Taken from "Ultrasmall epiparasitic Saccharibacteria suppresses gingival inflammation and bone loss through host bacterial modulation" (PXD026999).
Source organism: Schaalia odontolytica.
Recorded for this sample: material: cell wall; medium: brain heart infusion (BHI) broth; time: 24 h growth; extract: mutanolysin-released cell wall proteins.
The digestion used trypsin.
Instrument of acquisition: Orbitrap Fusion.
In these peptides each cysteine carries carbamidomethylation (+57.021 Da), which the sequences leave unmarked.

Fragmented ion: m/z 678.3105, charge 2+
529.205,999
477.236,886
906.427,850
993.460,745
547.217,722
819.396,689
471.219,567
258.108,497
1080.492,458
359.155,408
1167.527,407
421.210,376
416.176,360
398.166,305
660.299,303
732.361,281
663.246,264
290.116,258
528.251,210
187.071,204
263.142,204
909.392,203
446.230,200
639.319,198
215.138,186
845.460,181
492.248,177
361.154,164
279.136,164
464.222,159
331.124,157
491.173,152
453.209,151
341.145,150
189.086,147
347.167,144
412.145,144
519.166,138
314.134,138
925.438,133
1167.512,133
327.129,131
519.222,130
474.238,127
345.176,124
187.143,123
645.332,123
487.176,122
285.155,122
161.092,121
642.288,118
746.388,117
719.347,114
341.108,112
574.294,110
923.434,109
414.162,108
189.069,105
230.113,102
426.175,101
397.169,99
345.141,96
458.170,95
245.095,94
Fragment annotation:
- y9, 906.427
- y10, 993.460
- y8, 819.396
- b3-H2O, 258.108
- y11, 1080.492
- y12, 1167.527
- y7, 732.361
- b2, 189.086
- y3, 347.167
- y6, 645.332
- QVG internal, 285.155
- a2, 161.092
- y5, 574.294
- b4-H2O, 345.141
ID: TSSSSSSSAQVGDR
Confidence in the match: 0.90
Modified residues: none | Molecular formula: C50H86N18O26 | Calculated monoisotopic mass: 1354.5961 Da | Error: +7.7 ppm | Backbone bonds with an ion: 9 of 13 | Observed mass: 1354.606 Da | Specificity: one end was not made by the enzyme | Stretches of unproven order: T1-S2, Q10-V11, G12-R14